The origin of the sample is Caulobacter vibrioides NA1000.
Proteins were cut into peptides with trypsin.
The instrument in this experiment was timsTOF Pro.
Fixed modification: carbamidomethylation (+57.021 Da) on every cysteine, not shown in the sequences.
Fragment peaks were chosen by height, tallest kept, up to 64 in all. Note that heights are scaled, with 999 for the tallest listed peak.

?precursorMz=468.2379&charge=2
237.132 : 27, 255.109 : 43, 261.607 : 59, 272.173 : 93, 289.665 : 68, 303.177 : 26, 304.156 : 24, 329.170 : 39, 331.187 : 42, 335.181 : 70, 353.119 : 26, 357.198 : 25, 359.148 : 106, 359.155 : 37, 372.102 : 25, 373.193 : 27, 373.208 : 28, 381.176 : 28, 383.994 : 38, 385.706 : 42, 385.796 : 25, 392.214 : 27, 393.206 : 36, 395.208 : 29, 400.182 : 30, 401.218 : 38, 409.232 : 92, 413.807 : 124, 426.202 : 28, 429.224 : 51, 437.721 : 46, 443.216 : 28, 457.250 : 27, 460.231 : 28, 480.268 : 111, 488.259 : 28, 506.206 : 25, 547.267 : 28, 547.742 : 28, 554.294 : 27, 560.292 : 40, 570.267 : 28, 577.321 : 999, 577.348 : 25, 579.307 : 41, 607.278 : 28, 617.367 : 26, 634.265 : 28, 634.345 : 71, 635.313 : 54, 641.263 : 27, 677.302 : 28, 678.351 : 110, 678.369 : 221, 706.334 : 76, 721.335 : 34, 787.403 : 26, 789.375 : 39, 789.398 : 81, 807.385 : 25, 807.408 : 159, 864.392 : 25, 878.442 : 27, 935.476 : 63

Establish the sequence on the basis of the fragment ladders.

In neutral form, the 2+ precursor at m/z 468.2379 has a mass of 934.461 Da.

y ions in order from the C-terminus, measured from water plus a proton (19.018):
y2 272.173: +253.155 = a gap that could be P + R
y3 409.232: +137.059 = H
y4 480.268: +71.036 = A
y5 577.321: +97.053 = P
y6 678.369: +101.048 = T
y7 807.408: +129.039 = E
y8 878.442: +71.034 = A
Going from the last y ion to the whole peptide (MH+): 57.03 = G

Together the steps give GAETPAH(253.155 Da), with each open stretch written as its mass.

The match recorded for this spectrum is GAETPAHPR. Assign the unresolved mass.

253.155 = PR (calculated 253.154)
The peptide's calculated mass is 934.462 Da.

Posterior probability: 99%
Ion assignments: 272.173 is y2; 359.155 is b4; 381.176 is b8^2; 395.208 is y7-H2O^2; 409.232 is y3; 480.268 is y4; 560.292 is y5-NH3; 577.321 is y5; 678.369 is y6; 789.398 is y7-H2O; 807.408 is y7; 878.442 is y8; 935.476 is precursor